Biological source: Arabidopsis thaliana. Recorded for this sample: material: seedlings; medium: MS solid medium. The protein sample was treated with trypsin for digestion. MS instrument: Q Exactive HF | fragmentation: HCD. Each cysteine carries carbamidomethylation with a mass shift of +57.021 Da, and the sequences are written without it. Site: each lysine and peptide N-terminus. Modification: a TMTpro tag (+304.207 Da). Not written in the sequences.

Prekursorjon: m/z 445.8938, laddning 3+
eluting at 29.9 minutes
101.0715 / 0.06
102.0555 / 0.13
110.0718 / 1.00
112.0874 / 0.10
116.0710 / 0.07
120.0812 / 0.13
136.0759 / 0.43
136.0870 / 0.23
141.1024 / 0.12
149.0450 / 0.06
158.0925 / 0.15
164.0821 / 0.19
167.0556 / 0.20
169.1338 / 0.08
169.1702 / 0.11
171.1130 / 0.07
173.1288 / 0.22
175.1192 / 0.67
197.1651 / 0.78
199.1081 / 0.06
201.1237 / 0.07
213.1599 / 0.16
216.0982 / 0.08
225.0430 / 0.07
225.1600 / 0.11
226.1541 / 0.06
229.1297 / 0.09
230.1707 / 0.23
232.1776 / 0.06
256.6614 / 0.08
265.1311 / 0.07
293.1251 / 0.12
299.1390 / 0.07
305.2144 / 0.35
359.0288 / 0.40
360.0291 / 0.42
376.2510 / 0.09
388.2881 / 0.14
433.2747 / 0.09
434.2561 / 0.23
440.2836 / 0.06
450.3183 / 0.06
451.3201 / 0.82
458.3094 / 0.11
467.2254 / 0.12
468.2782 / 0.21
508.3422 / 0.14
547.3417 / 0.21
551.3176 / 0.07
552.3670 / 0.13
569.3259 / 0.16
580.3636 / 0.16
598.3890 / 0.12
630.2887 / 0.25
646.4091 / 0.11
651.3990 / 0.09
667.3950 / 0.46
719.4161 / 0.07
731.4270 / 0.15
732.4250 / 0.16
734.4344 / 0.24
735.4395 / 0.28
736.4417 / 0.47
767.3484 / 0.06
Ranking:
- YTHYYER [confident]
Modified residues: only the fixed ones
Formula: C56[13C]7H87N13[15N]2O17
Precursor error: +1.2 ppm
Intensity explained: 30%
Bonds covered: 5 of 6
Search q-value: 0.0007
Precursor neutral mass: 1334.660 Da
Assigned peaks: H immonium 110.0718, y1 175.1192, Y immonium 136.0759, whole tag 305.2144, y4 630.2887, b1 468.2782, b2 569.3259, y1-NH3 158.0925, E immonium 102.0555, y3 467.2254, R-NH3 immonium 112.0874, b2-H2O 551.3176, a1 440.2836, y5 767.3484